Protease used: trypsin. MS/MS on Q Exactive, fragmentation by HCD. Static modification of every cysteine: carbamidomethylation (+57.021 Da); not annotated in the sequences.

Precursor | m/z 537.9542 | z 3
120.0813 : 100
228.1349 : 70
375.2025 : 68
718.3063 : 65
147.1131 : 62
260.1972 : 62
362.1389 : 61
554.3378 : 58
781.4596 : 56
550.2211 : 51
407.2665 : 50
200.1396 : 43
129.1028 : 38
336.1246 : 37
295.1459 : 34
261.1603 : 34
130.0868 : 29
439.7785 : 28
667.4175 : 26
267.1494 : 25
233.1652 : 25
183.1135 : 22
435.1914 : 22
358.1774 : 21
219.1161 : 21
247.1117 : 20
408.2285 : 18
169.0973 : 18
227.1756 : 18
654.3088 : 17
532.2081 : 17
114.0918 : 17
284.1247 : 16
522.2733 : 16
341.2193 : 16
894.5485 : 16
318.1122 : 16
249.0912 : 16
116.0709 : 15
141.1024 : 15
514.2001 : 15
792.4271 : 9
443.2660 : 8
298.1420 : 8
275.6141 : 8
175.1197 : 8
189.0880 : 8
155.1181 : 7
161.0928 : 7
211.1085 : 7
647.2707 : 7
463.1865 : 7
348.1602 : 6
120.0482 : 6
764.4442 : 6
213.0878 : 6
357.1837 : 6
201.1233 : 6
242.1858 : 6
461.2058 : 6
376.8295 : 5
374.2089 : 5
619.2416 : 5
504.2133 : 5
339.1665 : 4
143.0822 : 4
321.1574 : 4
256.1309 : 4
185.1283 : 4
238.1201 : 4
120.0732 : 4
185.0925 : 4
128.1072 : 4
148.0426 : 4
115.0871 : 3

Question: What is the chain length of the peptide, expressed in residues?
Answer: It has 14 residues.

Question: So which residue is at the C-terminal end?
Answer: K (lysine).

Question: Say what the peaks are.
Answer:
immonium F 120.08
int IN 228.13
int NLF 375.20
b7 718.31
y1 147.11
y2 260.20
int M[Oxidation]VD 362.14
y4 554.34
y6 781.46
b5 550.22
y3 407.27
int IN-CO 200.14
y1-H2O 129.10
b3 336.12
int FF 295.15
int LF 261.16
y1-NH3 130.09
y5 667.42
int FF-CO 267.15
int LF-CO 233.17
b4 435.19
int M[Oxidation]V-CO 219.12
int M[Oxidation]V 247.11
int LFF 408.23
int PA 169.10
b7-CH4SO 654.31
b5-H2O 532.21
int DPA 284.12
int NLFF 522.27
int INL 341.22
y7 894.55
b3-H2O 318.11
int TM[Oxidation] 249.09
int PA-CO 141.10
b2 189.09
a2 161.09
b6 647.27
int TM[Oxidation]VD 463.19
int TM[Oxidation]V 348.16
y6-NH3 764.44
int DP 213.09
y2-H2O 242.19
int AI 185.13
int DP-CO 185.09

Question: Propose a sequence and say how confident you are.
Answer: STM[Oxidation]VDPAINLFFLK
Conf.: confident
Other possibilities: none

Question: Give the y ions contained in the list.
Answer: y1, y2, y3, y4, y5, y6 and y7.

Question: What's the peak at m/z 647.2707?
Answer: m/z: 647.2707 | Ion: b6 | Description: the first 6 residues (STMVDP), charge 1+

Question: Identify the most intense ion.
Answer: The identity of the m/z 120.0813 peak is immonium F: the immonium ion of phenylalanine.